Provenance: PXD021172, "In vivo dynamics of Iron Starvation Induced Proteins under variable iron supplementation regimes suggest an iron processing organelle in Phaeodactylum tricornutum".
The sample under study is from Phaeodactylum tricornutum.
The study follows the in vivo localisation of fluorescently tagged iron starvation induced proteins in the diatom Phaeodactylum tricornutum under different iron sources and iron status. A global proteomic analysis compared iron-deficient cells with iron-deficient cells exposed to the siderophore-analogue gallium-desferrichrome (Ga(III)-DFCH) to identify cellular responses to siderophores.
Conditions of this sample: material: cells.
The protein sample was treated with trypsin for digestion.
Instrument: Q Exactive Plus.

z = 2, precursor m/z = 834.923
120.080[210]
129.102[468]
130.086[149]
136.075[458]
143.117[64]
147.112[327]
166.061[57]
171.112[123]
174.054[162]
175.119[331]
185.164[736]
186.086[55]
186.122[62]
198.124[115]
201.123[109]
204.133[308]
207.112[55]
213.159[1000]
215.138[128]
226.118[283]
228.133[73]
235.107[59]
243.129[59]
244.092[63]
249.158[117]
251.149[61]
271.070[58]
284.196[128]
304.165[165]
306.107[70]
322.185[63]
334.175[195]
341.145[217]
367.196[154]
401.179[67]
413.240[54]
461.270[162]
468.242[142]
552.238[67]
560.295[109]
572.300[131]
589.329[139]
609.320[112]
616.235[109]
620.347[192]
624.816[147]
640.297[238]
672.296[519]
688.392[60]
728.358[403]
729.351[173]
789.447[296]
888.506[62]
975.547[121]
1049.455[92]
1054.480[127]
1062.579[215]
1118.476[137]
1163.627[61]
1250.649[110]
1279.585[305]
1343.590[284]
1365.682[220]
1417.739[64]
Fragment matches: y1-H2O 129.10, y1-NH3 130.09, immonium Y 136.08, y1 147.11, a2 185.16, y2-H2O 186.12, y2 204.13, b2 213.16, internal PQD 341.15, y3 367.20, y4 468.24, internal PQDQM(ox) 616.24, y11-CH4SO²⁺ 640.30, y11²⁺ 672.30, y6 728.36, y9-CH4SO 1054.48, y9 1118.48, y11-CH4SO 1279.59, y11 1343.59
Interpretation: IVLPQDQM(ox)PYTYGK
Confidence: 0.99
Not ruled out: none found
Modified residues: oxidation on M8
Formula: C76H117N17O23S
Theoretical neutral mass: 1667.8229 Da
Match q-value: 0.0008
Source protein: Uncharacterized protein (PTTT1_LOCUS9082, A0A8J9S1K2)
Residues: 245-258
Residues whose order the peaks leave open: I1-V2, P4-Q5, D6-M8, P9-Y10